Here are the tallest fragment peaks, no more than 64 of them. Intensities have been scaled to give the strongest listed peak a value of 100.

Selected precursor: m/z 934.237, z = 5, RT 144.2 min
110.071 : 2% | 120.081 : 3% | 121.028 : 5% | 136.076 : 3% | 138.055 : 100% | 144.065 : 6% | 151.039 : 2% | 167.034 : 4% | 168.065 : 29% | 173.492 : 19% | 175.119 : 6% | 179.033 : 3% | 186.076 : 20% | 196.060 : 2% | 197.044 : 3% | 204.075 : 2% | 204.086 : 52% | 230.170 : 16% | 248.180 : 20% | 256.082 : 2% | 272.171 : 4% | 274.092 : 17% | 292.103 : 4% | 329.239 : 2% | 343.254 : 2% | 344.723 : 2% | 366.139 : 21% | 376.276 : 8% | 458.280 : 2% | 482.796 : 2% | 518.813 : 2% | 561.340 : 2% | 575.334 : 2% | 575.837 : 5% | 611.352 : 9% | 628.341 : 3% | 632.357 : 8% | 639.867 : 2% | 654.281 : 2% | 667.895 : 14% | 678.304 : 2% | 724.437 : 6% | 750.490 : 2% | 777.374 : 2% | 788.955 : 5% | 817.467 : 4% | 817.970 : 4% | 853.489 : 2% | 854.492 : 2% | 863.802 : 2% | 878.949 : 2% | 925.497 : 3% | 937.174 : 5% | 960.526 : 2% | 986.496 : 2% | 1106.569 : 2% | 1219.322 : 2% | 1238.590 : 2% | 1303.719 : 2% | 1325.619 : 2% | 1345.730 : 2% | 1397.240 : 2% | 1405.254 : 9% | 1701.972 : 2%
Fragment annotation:
136.076 → immonium Y
138.055 → oxonium HexNAc fragment
144.065 → oxonium HexNAc fragment
168.065 → oxonium HexNAc-2H2O
175.119 → y1
186.076 → oxonium HexNAc-H2O
204.086 → oxonium HexNAc
230.170 → tag ion
366.139 → oxonium HexHexNAc
518.813 → b6(2+)
575.837 → b7(2+)
611.352 → b8(2+)
667.895 → b9(2+)
724.437 → b10(2+)
750.490 → b2
788.955 → b11(2+)
817.467 → b12(2+)
817.970 → b12(2+) M+1
937.174 → Y1(3+)
960.526 → b15(2+)
1303.719 → Y0(2+)
1405.254 → Y1(2+)
Best hit: [TMT6plex]-YK[TMT6plex]GTAGNALLEGASQLVGENR with an N-glycan of about 2061 Da, composition not settled - probable
Neutral mass: 4666.149 Da

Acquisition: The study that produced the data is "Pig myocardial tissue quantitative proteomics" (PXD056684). Taxonomy: Sus scrofa domesticus. The sample: strain: Large White; material: myocardial tissue. Digestion of the proteins employed trypsin. Mass spectrometer Orbitrap Fusion, fragmentation HCD.